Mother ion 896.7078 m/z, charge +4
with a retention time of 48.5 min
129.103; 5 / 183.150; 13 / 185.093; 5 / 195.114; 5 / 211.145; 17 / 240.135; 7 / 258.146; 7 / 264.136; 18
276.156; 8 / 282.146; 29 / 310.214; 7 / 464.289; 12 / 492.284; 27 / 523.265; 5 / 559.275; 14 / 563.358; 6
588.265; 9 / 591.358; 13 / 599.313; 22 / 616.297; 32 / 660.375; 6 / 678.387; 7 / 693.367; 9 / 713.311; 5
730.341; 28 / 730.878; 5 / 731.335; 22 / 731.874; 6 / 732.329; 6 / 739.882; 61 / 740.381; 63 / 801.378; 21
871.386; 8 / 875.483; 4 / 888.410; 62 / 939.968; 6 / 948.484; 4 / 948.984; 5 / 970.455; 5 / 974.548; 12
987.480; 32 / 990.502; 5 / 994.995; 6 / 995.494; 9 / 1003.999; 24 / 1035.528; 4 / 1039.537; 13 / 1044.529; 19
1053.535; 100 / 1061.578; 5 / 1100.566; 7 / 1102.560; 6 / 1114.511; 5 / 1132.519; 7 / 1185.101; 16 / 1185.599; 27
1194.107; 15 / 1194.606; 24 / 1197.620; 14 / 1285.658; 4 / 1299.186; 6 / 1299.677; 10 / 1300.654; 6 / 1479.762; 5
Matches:
1) EKSQDGGELTSPALGLASHQVPPSPLVSANGPGEEK (90%)
Modifications: none
Explained intensity: 83%
Bonds covered: 15 of 35
From protein: Homer protein homolog 3 (HOMER3, Q9NSC5)
Fragment assignments:
| m/z | ion |
|---|---|
| 129.103 | y1-H2O |
| 183.150 | internal PL-CO |
| 185.093 | internal SP |
| 195.114 | internal PP |
| 211.145 | internal PL |
| 240.135 | b2-H2O |
| 258.146 | b2 |
| 264.136 | internal PPS-H2O |
| 276.156 | y2 |
| 282.146 | internal PPS |
| 310.214 | internal PLV |
| 492.284 | internal PPSPL |
| 559.275 | y5 |
| 588.265 | b5 |
| 591.358 | internal PPSPLV |
| 599.313 | y12^2+ |
| 616.297 | y6 |
| 713.311 | y7-NH3 |
| 730.341 | y7 |
| 730.878 | y15-H2O^2+ |
| 739.882 | y15^2+ |
| 740.381 | y15^2+ M+1 |
| 801.378 | y8 |
| 871.386 | y9-NH3 |
| 888.410 | y9 |
| 939.968 | b19^2+ |
| 970.455 | y10-NH3 |
| 987.480 | y10 |
| 994.995 | b20-H2O^2+ |
| 995.494 | b20-NH3^2+ |
| 1003.999 | b20^2+ |
| 1044.529 | b21-H2O^2+ |
| 1053.535 | b21^2+ |
| 1100.566 | y11 |
| 1114.511 | b11-H2O |
| 1132.519 | b11 |
| 1185.101 | b24-H2O^2+ |
| 1185.599 | b24-NH3^2+ |
| 1194.107 | b24^2+ |
| 1194.606 | b24^2+ M+1 |
| 1197.620 | y12 |

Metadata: This one is from Homo sapiens. The digestion used trypsin. Peptides were fragmented with HCD.